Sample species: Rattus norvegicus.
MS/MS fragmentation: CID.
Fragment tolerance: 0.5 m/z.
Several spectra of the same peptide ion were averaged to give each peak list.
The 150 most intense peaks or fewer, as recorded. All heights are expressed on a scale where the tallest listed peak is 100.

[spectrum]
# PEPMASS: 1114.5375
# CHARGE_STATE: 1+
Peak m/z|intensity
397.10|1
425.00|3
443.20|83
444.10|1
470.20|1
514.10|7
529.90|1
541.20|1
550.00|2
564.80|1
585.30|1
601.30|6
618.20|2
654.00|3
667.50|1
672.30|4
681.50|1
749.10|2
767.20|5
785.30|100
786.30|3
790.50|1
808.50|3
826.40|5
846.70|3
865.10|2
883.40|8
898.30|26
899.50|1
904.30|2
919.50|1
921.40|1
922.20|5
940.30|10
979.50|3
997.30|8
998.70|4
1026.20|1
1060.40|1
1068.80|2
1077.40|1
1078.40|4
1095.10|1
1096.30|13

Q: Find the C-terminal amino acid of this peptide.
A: Valine, symbol V.

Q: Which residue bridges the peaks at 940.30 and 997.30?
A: Gap 57.00: glycine (G), residue mass 57.02.

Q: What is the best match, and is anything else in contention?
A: SELPSSAPGGGGV [0.99]

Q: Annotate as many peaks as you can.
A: 443.20 (y_6) | 444.10 (y_6 13C) | 785.30 (y_10) | 786.30 (y_10 13C) | 898.30 (y_11) | 940.30 (b_11) | 979.50 (b_12-H2O) | 997.30 (b_12) | 1096.30 (parent-H2O)

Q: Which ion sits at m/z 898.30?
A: m/z 898.30, ion y_11, the last 11 residues (LPSSAPGGGGV), charge 1+.

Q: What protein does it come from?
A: FXYD domain-containing ion transport regulator 7 (Fxyd7, P59649), residues 68 to 80.

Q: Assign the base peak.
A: The signal at m/z 785.30 corresponds to y_10, namely the last 10 residues (PSSAPGGGGV), charge 1+.